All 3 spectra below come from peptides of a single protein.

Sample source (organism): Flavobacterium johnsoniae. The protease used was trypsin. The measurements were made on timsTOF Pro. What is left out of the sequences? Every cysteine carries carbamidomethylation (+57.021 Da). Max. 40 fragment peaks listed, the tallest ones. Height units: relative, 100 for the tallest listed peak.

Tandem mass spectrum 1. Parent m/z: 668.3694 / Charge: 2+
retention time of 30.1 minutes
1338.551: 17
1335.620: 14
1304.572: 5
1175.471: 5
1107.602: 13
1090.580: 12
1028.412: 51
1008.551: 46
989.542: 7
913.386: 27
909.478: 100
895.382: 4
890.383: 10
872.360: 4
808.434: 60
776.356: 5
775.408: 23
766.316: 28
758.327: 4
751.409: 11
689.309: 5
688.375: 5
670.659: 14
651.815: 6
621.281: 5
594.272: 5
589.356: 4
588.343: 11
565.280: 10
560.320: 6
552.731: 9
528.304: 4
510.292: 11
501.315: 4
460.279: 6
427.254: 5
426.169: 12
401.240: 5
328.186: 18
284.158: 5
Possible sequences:
  EVVVTGYQTIAR | 99%
Annotated peaks: b3 328.186, b4 427.254, y4 460.279, b5-H2O 510.292, b5 528.304, y5 588.343, y6 751.409, y7 808.434, y8 909.478, y9 1008.551, b10 1090.580, y10 1107.602

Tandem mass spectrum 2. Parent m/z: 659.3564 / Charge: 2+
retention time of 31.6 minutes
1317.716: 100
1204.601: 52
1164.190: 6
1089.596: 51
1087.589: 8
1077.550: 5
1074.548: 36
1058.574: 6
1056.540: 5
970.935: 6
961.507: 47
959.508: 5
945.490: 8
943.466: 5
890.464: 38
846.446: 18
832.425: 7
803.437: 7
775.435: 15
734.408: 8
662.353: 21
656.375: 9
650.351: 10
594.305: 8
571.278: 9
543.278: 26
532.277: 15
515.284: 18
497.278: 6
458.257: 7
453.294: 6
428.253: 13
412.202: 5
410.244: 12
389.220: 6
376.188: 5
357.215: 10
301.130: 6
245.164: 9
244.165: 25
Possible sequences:
  IDKADLFGVDPK | 99%
Annotated peaks: y2 244.165, b3 357.215, internal DLF 376.188, b4-H2O 410.244, b4 428.253, y4 458.257, y5-H2O 497.278, y5 515.284, b5 543.278, y11-NH3++ 594.305, p-H2O++ 650.351, y6 662.353, y7 775.435, b7 803.437, y8 890.464, b9 959.508, y9 961.507, b10-H2O 1056.540, b10 1074.548, y10 1089.596, y11 1204.601, p 1317.716

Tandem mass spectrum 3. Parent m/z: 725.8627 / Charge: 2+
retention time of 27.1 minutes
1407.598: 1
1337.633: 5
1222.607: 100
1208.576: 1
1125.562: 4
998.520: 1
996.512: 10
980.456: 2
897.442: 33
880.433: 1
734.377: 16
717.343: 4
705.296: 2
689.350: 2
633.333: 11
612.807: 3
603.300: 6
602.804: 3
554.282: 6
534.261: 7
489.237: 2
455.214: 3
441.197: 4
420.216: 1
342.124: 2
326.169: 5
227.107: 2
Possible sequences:
  IDPEVYTVNSGTR | 99%
Annotated peaks: b3 326.169, y4 420.216, internal DPEV 441.197, b4 455.214, internal PEVY 489.237, y5 534.261, b5 554.282, y11-H2O++ 602.804, y11-NH3++ 603.300, y6 633.333, a6 689.350, b6 717.343, y7 734.377, y8 897.442, y9 996.512, y10 1125.562, y11 1222.607, y12 1337.633

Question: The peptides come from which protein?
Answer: SusC-like TonB-dependent receptor (Fjoh_3802, A5FDB2).

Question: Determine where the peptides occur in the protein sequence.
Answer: EVVVTGYQTIAR (209-220), IDKADLFGVDPK (785-796), IDPEVYTVNSGTR (1183-1195).

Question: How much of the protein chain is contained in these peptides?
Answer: 37 out of 1211 residues (3%).